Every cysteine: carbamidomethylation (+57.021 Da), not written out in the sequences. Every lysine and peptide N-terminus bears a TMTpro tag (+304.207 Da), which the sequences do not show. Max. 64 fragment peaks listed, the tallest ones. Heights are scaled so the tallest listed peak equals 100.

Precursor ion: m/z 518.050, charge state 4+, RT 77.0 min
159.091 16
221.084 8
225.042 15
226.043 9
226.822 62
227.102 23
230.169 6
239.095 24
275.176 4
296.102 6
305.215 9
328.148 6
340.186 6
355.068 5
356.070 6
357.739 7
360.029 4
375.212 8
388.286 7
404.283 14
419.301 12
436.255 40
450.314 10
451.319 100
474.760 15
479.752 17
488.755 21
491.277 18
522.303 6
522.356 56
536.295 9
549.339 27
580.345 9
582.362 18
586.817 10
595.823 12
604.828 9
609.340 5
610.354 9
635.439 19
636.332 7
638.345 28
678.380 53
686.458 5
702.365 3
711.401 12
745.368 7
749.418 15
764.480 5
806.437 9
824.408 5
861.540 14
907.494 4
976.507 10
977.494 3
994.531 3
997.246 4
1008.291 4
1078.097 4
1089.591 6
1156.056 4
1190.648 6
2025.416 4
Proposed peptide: MLEAGTSITPELAK [near certain]
Mods: only the fixed ones; Calculated mass: 2068.1735 Da; Bonds covered: 11 of 13; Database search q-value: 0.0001; Protein: Putative Ni,Fe-hydrogenase I cytochrome b subunit (Bd1410, Q6MN52); Protein positions: 52-65
Identified fragments: 451.319 is y1 +K | 522.356 is y2 +A | 635.439 is y3 +L | 764.480 is y4 +E | 861.540 is y5 +P | 436.255 is b1 +M | 549.339 is b2 +L | 678.380 is b3 +E | 749.418 is b4 +A | 806.437 is b5 +G | 907.494 is b6 +T | 976.507 is b7-H2O | 1089.591 is b8-H2O | 1190.648 is b9-H2O | 227.102 is int PE | 328.148 is int TPE | 340.186 is int PEL | 305.215 is cleaved tag

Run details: Species of origin: Bdellovibrio bacteriovorus HD100. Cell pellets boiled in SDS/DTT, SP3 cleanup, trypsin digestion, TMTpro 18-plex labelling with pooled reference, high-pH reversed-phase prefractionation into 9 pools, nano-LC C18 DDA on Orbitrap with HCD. Recorded for this sample: strain: HD100 and K-12 MG1655; material: cell pellet; genotype: wild type; medium: Ca/HEPES buffer. Protease for the digest: trypsin. Instrument: Orbitrap Fusion Lumos.